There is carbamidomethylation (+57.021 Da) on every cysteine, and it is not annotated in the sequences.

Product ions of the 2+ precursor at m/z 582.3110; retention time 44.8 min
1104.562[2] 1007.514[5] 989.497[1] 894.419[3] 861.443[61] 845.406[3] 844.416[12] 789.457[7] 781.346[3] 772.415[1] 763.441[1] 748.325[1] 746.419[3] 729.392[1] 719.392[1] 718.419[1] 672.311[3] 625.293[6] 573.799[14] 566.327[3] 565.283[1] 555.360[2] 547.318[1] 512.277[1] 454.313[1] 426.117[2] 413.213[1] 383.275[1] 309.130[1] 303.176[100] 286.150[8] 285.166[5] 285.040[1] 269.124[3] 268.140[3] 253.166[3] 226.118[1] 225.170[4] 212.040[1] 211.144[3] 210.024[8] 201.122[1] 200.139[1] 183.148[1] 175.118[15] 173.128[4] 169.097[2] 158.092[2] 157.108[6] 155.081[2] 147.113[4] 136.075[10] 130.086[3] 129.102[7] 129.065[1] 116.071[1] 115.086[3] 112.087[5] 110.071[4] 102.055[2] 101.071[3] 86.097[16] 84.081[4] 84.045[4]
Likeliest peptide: RLIAEYDQR
Probability correct: 0.99
Chemical formula: C50H82N16O16 | Error: -1.7 ppm | Share of listed intensity explained: 74% | Bond coverage: 7 of 8 | From protein: RNA polymerase II elongation factor ELL (Ell, O08856) | Residues: 588-596 | Order taken from the database: E5-Y6
Ion assignments:
84.045  E-H2O immonium
86.097  L/I immonium
101.071  Q immonium
102.055  E immonium
112.087  R-NH3 immonium
136.075  Y immonium
157.108  y1-H2O
158.092  y1-NH3
175.118  y1
253.166  b2-NH3
285.166  y2-H2O
286.150  y2-NH3
303.176  y2
383.275  b3
454.313  b4
566.327  b5-NH3
573.799  parent-NH3^2
718.419  a6
729.392  b6-NH3
746.419  b6
781.346  y6
844.416  b7-NH3
861.443  b7
894.419  y7
989.497  b8
1007.514  y8

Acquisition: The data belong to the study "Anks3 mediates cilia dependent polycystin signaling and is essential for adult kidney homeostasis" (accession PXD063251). Organism(s): Mus musculus. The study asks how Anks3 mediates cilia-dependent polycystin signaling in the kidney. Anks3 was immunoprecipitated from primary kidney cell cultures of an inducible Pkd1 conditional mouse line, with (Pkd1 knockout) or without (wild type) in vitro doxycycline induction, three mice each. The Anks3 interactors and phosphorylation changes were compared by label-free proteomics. Experimental condition: strain: Pkd1 flox/flox; Pax8rtTA; TetOCre; material: primary kidney cell culture; extract: anti-Anks3 immunoprecipitate, 75 kDa gel band. Proteolysis was carried out with trypsin. Spectra were acquired on Q Exactive Plus.